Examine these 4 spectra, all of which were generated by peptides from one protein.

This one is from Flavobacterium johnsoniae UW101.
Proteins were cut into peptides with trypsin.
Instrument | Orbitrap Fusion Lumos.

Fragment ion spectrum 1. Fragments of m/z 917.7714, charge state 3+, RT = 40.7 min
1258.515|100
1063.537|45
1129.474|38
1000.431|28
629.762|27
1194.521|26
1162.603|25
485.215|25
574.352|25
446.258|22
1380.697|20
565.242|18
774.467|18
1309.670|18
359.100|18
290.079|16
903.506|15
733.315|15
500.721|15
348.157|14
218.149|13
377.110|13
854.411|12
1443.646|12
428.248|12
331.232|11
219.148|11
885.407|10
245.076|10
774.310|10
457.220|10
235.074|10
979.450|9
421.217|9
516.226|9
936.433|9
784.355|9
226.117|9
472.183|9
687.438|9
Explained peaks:
y2+ +AK	218.149
y3+ +L	331.232
y4+ +D	446.258
y5+ +K	574.352
y6+ +I	687.438
y7+ +S	774.467
y8+ +E	903.506
y9+ +C(cam)	1063.537
y10+ +V	1162.603
y11+ +F	1309.670
y12+ +A	1380.697
b2+ +M(ox)S	235.074
b3+ +I	348.157
b4+ +H	485.215
b7+ +PTT	784.355
b8+ +T	885.407
b9+ +D	1000.431
b9++	500.721
b10+ +E	1129.474
b10++	565.242
b11+ +E	1258.515
b11++	629.762
y4-H2O+	428.248
b4-CH4SO+	421.217
b9-CH4SO+	936.433
b11-CH4SO+	1194.521
a4+	457.220
int(DE)	245.076
int(C(cam)E)	290.079
int(C(cam)ES-H2O)	359.100
int(C(cam)ES)	377.110
int(PTTTD)	516.226
Top hit: M(ox)SIHPTTTDEEIAFVC(cam)ESIKDLAK (prob. 99%)

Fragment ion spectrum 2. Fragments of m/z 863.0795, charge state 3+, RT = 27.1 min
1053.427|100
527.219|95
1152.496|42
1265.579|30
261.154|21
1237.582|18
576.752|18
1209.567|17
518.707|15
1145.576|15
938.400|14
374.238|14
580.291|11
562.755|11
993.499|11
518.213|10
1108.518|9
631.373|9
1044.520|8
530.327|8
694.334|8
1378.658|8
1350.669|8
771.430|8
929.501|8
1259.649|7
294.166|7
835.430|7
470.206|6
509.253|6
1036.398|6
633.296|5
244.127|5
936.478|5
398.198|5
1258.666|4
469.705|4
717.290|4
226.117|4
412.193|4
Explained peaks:
y2+ +NK	261.154
y3+ +I	374.238
y5+ +GV	530.327
y6+ +T	631.373
y8+ +GM(ox)	835.430
y9+ +T	936.478
y10+ +G	993.499
y11+ +D	1108.518
y12+ +T	1209.567
b2+ +RH	294.166
b4+ +TN	509.253
b5+ +A	580.291
b6+ +N	694.334
b7++ +E	412.193
b8+ +D	938.400
b8++	469.705
b9+ +D	1053.427
b9++	527.219
b10+ +V	1152.496
b10++	576.752
b11+ +L	1265.579
b11++	633.296
b12+ +I	1378.658
y2-NH3+	244.127
y8-CH4SO+	771.430
y10-CH4SO+	929.501
y11-CH4SO+	1044.520
y12-CH4SO+	1145.576
b9-NH3+	1036.398
b9-H2O++	518.213
b9-NH3++	518.707
a11+	1237.582
a12+	1350.669
Top hit: RHTNANEDDVLITDGTGM(ox)TGVINK (prob. 99%)

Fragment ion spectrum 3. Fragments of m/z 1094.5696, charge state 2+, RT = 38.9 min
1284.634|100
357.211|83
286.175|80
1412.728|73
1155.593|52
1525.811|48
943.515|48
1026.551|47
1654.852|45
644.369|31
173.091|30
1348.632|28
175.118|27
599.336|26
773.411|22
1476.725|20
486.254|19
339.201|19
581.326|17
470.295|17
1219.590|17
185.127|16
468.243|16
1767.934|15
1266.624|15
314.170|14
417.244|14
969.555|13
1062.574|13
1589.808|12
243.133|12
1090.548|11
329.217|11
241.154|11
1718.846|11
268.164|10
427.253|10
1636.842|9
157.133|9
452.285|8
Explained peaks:
y1+ +R	175.118
y3+ +LE	417.244
y5+ +NI	644.369
y6+ +E	773.411
y8+ +GI	943.515
y9+ +M(ox)	1090.548
y10+ +E	1219.590
y11+ +E	1348.632
y12+ +K	1476.725
y13+ +L	1589.808
y14+ +E	1718.846
b2+ +TA	173.091
b3+ +L	286.175
b4+ +A	357.211
b5+ +I	470.295
b6+ +E	599.336
b9+ +LKE	969.555
y9-CH4SO+	1026.551
y10-CH4SO+	1155.593
y12-CH4SO+	1412.728
y13-CH4SO+	1525.811
y14-CH4SO+	1654.852
y15-CH4SO+	1767.934
b3-H2O+	268.164
b4-H2O+	339.201
b5-H2O+	452.285
b6-H2O+	581.326
b12-H2O+	1284.634
a4+	329.217
precursor-CH4SO++	1062.574
int(AL-CO)	157.133
int(AL)	185.127
int(IE)	243.133
int(AIE)	314.170
int(LAIE)	427.253
Top hit: TALAIELKEEM(ox)GIENILER (prob. 99%)

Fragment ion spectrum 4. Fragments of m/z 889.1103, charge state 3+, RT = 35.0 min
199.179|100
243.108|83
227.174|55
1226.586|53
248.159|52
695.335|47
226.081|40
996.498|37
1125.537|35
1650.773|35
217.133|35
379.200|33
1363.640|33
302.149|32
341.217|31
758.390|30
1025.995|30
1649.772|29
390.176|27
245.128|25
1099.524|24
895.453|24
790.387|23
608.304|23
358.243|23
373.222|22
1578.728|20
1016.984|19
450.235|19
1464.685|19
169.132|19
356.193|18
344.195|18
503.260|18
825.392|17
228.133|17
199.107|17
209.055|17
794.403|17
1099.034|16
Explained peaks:
y2+ +TK	248.159
y3+ +M	379.200
y4+ +A	450.235
y6+ +GT	608.304
y7+ +S	695.335
y8+ +V	794.403
y9+ +T	895.453
y10+ +T	996.498
y11+ +E	1125.537
y12+ +T	1226.586
y13+ +H	1363.640
y14+ +T	1464.685
y15+ +N	1578.728
y16+ +A	1649.772
y16++	825.392
y21++	1099.034
b2+ +LL	227.174
b3+ +N	341.217
y20-NH3++	1016.984
a2+	199.179
int(PF-CO)	217.133
int(LN)	228.133
int(NQ)	243.108
int(PF)	245.128
int(FGP)	302.149
int(PFV)	344.195
int(LNQ)	356.193
int(NQF)	390.176
int(LNQF)	503.260
y16+ M+1	1650.773
Top hit: LLNQFGPFVANTHTETTVSGTAMTK (prob. 99%)

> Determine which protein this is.
Aminotransferase, class V (Fjoh_2795, A5FG50).

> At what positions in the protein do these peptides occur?
LLNQFGPFVANTHTETTVSGTAMTK (56-80), RHTNANEDDVLITDGTGMTGVINK (91-114), TALAIELKEEMGIENILER (318-336), MSIHPTTTDEEIAFVCESIKDLAK (435-458).

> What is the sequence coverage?
Residues covered: 92; residues in the protein: 495; coverage: 19%.